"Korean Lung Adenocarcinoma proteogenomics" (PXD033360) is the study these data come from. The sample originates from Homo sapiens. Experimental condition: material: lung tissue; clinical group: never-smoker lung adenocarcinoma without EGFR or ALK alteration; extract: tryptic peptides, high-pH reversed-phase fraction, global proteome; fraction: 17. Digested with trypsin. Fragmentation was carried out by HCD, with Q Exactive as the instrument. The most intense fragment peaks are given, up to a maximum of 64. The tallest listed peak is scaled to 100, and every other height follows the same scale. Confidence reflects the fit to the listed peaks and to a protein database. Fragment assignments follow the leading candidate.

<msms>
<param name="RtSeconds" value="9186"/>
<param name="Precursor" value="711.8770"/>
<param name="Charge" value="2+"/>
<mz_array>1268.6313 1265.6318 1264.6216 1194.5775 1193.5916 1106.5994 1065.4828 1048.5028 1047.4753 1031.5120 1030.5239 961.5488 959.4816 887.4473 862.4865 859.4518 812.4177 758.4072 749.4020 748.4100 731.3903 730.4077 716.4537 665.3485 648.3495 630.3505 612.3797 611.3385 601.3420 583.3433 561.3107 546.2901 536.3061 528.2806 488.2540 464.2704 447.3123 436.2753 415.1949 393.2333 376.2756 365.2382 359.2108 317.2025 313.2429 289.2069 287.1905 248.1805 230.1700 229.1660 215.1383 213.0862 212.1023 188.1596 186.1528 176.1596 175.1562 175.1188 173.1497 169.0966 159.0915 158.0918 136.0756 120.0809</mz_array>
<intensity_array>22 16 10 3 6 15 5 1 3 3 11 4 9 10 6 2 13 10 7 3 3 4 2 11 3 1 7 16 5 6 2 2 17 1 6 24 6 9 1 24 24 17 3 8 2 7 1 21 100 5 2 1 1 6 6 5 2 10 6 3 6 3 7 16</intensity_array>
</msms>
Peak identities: 376.28 = y1 +K[TMT6plex] | 536.31 = y2 +C[Carbamidomethyl] | 665.35 = y3 +E | 812.42 = y4 +F | 959.48 = y5 +F | 1030.52 = y6 +A | 393.23 = b1 +[TMT6plex]-Y | 464.27 = b2 +A | 611.34 = b3 +F | 758.41 = b4 +F | 887.45 = b5 +E | 1047.48 = b6 +C[Carbamidomethyl] | 365.24 = a1 | 436.28 = a2 | 583.34 = a3 | 730.41 = a4 | 859.45 = a5 | 120.08 = imm F | 136.08 = imm Y | 230.17 = whole tag
Possible identities:
#1 [TMT6plex]-YAFFEC[Carbamidomethyl]K[TMT6plex] [0.99]
Precursor error: -1.7 ppm
Share of listed intensity explained: 58%
Cleavages seen: 6 of 6
Protein: Cytochrome c oxidase assembly factor 5 (COA5, Q86WW8)
Protein positions: 52-58
Neutral mass: 1421.739 Da
Residues the ladder does not order: none
Likely also present: [TMT6plex]-SPAYTLVWTR, charge 2, m/z 711.90; its peaks: 175.12 = y1 | 561.31 = y4 | 749.40 = b5 | 862.49 = b6 | 961.55 = b7 | 1106.60 = y9